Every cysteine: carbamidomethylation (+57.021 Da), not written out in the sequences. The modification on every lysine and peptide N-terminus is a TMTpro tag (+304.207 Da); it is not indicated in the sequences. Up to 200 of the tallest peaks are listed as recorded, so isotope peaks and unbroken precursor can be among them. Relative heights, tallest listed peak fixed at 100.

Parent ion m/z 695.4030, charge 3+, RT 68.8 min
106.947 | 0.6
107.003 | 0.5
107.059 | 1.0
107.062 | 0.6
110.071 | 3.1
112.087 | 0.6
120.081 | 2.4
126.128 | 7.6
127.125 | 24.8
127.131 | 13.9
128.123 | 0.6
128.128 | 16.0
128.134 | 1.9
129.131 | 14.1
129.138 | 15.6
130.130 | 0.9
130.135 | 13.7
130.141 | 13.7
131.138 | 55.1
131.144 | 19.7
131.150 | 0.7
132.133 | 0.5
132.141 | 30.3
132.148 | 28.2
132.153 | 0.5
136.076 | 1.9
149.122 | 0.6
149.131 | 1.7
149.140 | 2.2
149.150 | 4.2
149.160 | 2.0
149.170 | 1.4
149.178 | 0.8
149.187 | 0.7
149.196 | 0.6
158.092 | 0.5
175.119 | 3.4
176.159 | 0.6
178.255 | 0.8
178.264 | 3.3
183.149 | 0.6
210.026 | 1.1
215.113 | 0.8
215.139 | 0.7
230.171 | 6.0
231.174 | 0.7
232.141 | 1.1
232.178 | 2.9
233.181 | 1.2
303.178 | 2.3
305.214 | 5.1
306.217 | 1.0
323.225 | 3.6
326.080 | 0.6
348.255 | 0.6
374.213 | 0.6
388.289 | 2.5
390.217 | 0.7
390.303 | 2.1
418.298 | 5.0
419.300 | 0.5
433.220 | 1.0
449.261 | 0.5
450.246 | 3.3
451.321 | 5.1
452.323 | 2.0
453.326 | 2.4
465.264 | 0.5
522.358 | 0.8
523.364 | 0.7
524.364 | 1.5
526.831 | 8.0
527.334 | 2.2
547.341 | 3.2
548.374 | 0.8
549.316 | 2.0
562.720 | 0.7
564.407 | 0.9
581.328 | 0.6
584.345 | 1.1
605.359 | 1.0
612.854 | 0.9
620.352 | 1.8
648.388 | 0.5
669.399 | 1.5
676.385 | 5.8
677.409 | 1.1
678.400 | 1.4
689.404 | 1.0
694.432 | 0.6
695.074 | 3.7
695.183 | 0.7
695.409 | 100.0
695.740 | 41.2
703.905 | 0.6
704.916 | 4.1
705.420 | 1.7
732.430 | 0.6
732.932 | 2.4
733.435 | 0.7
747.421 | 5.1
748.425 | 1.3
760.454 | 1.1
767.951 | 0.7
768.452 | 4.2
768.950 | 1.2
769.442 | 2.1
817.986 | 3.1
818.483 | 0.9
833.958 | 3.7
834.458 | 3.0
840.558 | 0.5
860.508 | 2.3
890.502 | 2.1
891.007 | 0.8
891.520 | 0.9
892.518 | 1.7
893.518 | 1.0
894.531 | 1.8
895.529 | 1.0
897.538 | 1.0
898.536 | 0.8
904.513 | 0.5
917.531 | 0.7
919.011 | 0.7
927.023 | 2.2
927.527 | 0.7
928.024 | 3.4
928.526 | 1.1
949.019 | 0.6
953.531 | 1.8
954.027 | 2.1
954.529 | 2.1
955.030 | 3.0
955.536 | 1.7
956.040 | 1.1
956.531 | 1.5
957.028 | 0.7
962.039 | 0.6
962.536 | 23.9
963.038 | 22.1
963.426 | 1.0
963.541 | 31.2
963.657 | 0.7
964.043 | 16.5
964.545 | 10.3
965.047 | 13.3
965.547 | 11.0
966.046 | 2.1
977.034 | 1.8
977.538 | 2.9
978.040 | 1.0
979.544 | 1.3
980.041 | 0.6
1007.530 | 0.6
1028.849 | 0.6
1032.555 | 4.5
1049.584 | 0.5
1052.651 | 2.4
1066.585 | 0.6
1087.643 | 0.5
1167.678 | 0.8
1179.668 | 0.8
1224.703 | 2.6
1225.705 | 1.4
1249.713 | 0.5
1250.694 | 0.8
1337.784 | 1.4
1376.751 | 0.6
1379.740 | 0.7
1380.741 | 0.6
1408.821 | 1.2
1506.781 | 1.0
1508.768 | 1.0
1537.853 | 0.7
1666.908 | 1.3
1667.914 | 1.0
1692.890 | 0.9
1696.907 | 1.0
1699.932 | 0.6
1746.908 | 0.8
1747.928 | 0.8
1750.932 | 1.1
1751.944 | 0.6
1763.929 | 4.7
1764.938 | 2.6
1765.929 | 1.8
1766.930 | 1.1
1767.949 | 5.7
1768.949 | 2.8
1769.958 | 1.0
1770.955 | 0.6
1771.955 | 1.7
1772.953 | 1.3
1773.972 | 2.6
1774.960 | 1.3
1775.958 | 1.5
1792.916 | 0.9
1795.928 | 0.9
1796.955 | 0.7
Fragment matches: 175.119: y1; 232.141: y2; 303.178: y3; 450.246: y4; 549.316: y5; 620.352: y6; 1052.651: y7; 526.831: y7^2+; 1167.678: y8; 584.345: y8^2+; 1224.703: y9; 612.854: y9^2+; 1337.784: y10; 669.399: y10^2+; 1408.821: y11; 704.916: y11^2+; 1537.853: y12; 769.442: y12^2+; 1666.908: y13; 833.958: y13^2+; 418.298: b1; 547.341: b2; 676.385: b3; 747.421: b4; 860.508: b5; 917.531: b6; 1032.555: b7; 732.932: b8^2+; 768.452: b9^2+; 817.986: b10^2+; 891.520: b11^2+; 158.092: y1-NH3; 215.113: y2-NH3; 433.220: y4-NH3; 390.303: a1; 648.388: a3; 689.404: parent-H2O^3+; 695.409: parent^3+; 605.359: int(GDK); 112.087: R-NH3 immonium; 120.081: F immonium; 305.214: tag ion; 126.128: tag reporter; 127.125: tag reporter; 127.131: tag reporter; 128.123: tag reporter; 128.128: tag reporter; 128.134: tag reporter; 129.131: tag reporter; 129.138: tag reporter; 130.130: tag reporter; 130.135: tag reporter; 130.141: tag reporter; 131.138: tag reporter; 131.144: tag reporter; 131.150: tag reporter; 132.133: tag reporter; 132.141: tag reporter; 132.148: tag reporter; 132.153: tag reporter; 306.217: tag ion iso1; 419.300: b1 iso1; 527.334: y7^2+ iso1; 695.740: parent^3+ iso1; 705.420: y11^2+ iso1; 733.435: b8^2+ iso1; 748.425: b4 iso1; 768.950: b9^2+ iso1; 818.483: b10^2+ iso1; 834.458: y13^2+ iso1; 1225.705: y9 iso1; 1667.914: y13 iso1
Top hit: IEEALGDKAVFAGR [0.99]
PTMs: only the fixed ones
Elemental formula: C81[13C]14H156N20[15N]4O27
Calculated monoisotopic mass: 2083.1923 Da
Intensity explained: 63%
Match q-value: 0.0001
Protein: Beta-enolase (Eno3, P21550)
Residues: 413-426
Protein's organism: Mus musculus
Order not fixed by the main ion series: none

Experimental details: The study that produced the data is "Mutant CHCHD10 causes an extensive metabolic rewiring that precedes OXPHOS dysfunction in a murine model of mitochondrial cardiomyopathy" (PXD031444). The sample material stems from Mus musculus. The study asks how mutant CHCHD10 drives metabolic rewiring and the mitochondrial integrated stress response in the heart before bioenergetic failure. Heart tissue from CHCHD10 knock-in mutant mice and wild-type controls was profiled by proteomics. Sample conditions: material: heart. Digestion of the proteins employed trypsin. Instrument and fragmentation method: Orbitrap Fusion Lumos, HCD.